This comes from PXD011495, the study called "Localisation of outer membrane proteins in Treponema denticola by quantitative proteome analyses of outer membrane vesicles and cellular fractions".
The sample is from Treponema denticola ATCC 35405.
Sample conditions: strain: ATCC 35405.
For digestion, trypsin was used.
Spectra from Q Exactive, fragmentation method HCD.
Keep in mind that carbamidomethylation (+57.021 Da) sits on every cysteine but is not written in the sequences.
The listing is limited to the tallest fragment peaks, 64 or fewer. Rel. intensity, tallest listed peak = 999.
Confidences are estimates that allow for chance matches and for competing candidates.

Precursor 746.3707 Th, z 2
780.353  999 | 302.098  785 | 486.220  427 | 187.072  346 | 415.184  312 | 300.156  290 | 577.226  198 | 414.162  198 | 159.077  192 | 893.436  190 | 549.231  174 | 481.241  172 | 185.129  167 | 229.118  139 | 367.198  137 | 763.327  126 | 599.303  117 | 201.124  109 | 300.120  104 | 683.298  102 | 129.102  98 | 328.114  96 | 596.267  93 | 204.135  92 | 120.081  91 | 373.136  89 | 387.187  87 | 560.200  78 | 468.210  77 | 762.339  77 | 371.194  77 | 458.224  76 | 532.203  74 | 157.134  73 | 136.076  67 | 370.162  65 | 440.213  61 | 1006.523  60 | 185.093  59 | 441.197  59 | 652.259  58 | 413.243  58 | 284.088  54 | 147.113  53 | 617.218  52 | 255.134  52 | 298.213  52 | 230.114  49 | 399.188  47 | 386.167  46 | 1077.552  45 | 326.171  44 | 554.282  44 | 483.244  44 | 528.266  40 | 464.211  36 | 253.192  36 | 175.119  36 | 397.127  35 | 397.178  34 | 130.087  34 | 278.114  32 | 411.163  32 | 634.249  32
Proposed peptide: DADLALIPSDNYGK [0.99]
Modified residues: none; Formula: C65H102N16O24; Error: +1.0 ppm; Explained intensity: 82%; Bond coverage: 12 of 13; Taxon: Treponema denticola; Precursor neutral mass: 1490.727 Da; Residues whose order the peaks leave open: D1-A2
Identified fragments:
780.353  999 <y7> | 302.098  785 <b3> | 486.220  427 <b5> | 187.072  346 <b2> | 415.184  312 <b4> | 300.156  290 <int(ADL)> | 577.226  198 <int(PSDNY)> | 414.162  198 <int(PSDN)> | 159.077  192 <a2> | 893.436  190 <y8> | 549.231  174 <?> | 481.241  172 <y4> | 185.129  167 <int(LA)> | 229.118  139 <int(DL)> | 367.198  137 <y3> | 763.327  126 <y7-NH3> | 599.303  117 <b6> | 201.124  109 <int(DL-CO)> | 300.120  104 <int(PSD)> | 683.298  102 <y6> | 129.102  98 <y1-H2O> | 328.114  96 <?> | 596.267  93 <y5> | 204.135  92 <y2> | 120.081  91 <?> | 373.136  89 <?> | 387.187  87 <a4> | 560.200  78 <?> | 468.210  77 <b5-H2O> | 762.339  77 <y7-H2O> | 371.194  77 <int(ADLA)> | 458.224  76 <a5> | 532.203  74 <?> | 157.134  73 <int(LA-CO)> | 136.076  67 <Imm-Y> | 370.162  65 <?> | 440.213  61 <?> | 1006.523  60 <y9> | 185.093  59 <int(PS)> | 441.197  59 <?> | 652.259  58 <?> | 413.243  58 <int(DLAL)> | 284.088  54 <b3-H2O> | 147.113  53 <y1> | 617.218  52 <?> | 255.134  52 <?> | 298.213  52 <int(LAL)> | 230.114  49 <?> | 399.188  47 <?> | 386.167  46 <?> | 1077.552  45 <y10> | 326.171  44 <?> | 554.282  44 <?> | 483.244  44 <?> | 528.266  40 <?> | 464.211  36 <y4-NH3> | 253.192  36 <?> | 175.119  36 <?> | 397.127  35 <?> | 397.178  34 <?> | 130.087  34 <y1-NH3> | 278.114  32 <int(NY)> | 411.163  32 <?> | 634.249  32 <int(PSDNYG)>